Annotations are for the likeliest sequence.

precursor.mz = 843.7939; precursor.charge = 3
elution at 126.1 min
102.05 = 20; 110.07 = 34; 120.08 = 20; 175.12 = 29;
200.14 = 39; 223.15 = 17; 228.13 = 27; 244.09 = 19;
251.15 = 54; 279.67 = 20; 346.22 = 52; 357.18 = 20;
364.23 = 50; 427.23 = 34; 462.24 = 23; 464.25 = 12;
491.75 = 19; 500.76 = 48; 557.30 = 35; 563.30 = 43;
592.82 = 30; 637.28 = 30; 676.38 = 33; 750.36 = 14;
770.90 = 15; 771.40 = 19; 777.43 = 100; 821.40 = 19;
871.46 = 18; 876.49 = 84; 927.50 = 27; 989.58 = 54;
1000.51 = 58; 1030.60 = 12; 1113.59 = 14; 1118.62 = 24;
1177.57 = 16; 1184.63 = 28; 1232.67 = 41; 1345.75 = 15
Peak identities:
175.12  y1 +R
462.24  y4 +CLA
563.30  y5 +T
676.38  y6 +L
777.43  y7 +T
876.49  y8 +V
989.58  y9 +L
1118.62  y10 +E
1232.67  y11 +N
1345.75  y12 +L
251.15  b2 +HL
364.23  b3 +L
279.67  b5 2+ +PP
871.46  b8 +PSE
1000.51  b9 +E
500.76  b9 2+
1113.59  b10 +L
557.30  b10 2+
1184.63  b11 +A
592.82  b11 2+
770.90  b14 2+ +LNE
927.50  b17 2+ +LVT
346.22  b3-H2O
427.23  b8-H2O 2+
491.75  b9-H2O 2+
223.15  a2
200.14  int(LN-CO)
228.13  int(LN)
244.09  int(NE)
357.18  int(LNE)
637.28  int(PPPSEE)
102.05  immonium E
110.07  immonium H
771.40  b14 2+ 13C
Call: HLLPPPSEELALNELVTLTCLAR - 0.99
Modifications: none | Molecular formula: C113H189N29O34S | Monoisotopic mass: 2528.3672 Da | Mass error: -2.9 ppm | Matched intensity: 93% | Backbone bonds with an ion: 16 of 22 | Precursor neutral mass: 2528.360 Da

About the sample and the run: Species in the dataset: Mycobacterium tuberculosis and Homo sapiens. The proteins had been digested by trypsin. Fragment spectra were generated by HCD and measured on Q Exactive.